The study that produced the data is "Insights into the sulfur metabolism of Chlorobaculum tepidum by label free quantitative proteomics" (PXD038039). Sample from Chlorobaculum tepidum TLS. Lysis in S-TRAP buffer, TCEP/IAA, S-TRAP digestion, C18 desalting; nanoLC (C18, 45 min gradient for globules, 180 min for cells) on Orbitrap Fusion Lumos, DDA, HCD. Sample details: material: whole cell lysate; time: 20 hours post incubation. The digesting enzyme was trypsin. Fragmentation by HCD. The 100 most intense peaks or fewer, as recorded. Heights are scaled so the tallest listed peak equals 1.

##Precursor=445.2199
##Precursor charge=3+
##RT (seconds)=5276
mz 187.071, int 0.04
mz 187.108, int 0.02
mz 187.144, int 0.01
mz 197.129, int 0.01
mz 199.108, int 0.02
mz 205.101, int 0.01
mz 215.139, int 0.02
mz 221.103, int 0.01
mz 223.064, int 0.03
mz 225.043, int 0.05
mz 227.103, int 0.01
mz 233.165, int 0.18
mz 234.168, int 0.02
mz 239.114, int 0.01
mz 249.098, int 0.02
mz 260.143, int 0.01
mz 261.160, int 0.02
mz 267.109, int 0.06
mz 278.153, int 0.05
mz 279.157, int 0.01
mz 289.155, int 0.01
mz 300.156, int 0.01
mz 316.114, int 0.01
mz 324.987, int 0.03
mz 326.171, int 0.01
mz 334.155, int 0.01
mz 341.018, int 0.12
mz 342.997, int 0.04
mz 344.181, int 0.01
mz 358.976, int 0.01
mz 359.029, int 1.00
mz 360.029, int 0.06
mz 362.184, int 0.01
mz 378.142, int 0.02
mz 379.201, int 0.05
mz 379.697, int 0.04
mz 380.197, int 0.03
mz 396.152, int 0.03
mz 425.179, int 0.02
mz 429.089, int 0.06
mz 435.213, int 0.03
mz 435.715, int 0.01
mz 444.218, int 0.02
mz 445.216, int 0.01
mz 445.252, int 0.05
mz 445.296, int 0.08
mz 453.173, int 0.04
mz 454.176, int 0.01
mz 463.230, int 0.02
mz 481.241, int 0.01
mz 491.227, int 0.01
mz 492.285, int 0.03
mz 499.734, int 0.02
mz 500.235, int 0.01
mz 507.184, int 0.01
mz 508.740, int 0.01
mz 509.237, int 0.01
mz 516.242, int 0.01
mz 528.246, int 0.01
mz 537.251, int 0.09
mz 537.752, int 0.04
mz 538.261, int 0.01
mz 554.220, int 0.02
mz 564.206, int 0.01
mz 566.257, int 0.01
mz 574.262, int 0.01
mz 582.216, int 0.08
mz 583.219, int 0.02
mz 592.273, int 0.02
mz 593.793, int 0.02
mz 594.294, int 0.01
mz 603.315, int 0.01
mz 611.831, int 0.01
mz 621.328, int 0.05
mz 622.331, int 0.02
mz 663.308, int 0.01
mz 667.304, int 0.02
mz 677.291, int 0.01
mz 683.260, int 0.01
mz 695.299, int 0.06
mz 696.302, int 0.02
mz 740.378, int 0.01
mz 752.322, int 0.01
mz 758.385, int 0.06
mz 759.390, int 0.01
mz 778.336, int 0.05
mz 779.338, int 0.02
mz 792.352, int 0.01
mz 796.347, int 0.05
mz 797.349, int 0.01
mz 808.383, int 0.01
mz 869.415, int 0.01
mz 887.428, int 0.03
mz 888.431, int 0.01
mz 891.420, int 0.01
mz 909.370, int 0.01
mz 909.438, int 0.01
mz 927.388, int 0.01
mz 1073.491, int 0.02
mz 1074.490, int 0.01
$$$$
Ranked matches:
#1 FLGEEHEITMK (prob. 99%)
Modifications: none; Mass error: -0.4 ppm; Share of listed intensity explained: 31%; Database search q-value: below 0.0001; Taxon: Chlorobaculum tepidum; Order not shown by the fragments: M10-K11
Annotated peaks: 233.165 -> a2, 537.251 -> y9++, 758.385 -> y6, 278.153 -> y2, 621.328 -> y5, 379.201 -> y3, 537.752 -> y9++ isotope, 379.697 -> y6++, 453.173 -> internal-GEEH, 492.285 -> y4, 887.428 -> y7, 435.213 -> y7-H2O++, 396.152 -> internal-EEH, 380.197 -> y6++ isotope, 378.142 -> internal-EEH-H2O, 261.160 -> b2, 1073.491 -> y9, 234.168 -> a2 isotope, 593.793 -> y10++, 499.734 -> y8-H2O++, 622.331 -> y5 isotope, 603.315 -> y5-H2O, 509.237 -> internal-EHEI, 759.390 -> y6 isotope, 528.246 -> y9-H2O++, 435.715 -> y7-H2O++ isotope, 326.171 -> internal-EIT-H2O, 594.294 -> y10++ isotope, 508.740 -> y8++, 260.143 -> y2-H2O, 344.181 -> internal-EIT, 888.431 -> y7 isotope, 481.241 -> internal-HEIT, 500.235 -> y8-H2O++ isotope, 869.415 -> y7-H2O, 454.176 -> internal-GEEH isotope, 316.114 -> internal-GEE, 300.156 -> internal-LGE, 740.378 -> y6-H2O, 279.157 -> y2 isotope, 1074.490 -> y9 isotope